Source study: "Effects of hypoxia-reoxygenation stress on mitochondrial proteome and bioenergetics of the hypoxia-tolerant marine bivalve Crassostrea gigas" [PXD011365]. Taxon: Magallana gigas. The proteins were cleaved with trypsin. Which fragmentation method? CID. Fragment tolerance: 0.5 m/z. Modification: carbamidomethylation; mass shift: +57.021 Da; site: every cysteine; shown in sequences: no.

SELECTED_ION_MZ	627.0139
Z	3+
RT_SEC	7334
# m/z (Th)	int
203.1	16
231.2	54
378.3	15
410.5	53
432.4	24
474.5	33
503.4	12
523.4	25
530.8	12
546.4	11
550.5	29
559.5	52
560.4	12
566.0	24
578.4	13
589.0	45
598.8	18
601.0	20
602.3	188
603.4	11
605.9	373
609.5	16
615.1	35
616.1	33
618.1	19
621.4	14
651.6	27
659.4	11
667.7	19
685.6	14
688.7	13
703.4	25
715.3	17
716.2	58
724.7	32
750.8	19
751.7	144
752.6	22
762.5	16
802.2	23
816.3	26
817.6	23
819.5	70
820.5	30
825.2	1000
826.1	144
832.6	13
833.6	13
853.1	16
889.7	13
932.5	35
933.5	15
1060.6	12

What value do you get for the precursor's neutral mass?
1878.020 Da, obtained as 3 × (m/z − 1.00728).

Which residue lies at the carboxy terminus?
Arginine (R)

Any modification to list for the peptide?
No modification to report.

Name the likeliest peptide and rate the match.
TEFAEALGLKPTSIFVR (high)

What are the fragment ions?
{"231.2": "b2", "474.5": "y8++", "559.5": "y10++", "651.6": "y12++", "716.2": "y13++", "751.7": "y14++", "825.2": "y15++", "932.5": "b9", "933.5": "b9 M+1"}

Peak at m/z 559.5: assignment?
m/z 559.5 is identified as y10++, representing the last 10 residues (GLKPTSIFVR), charge 2+.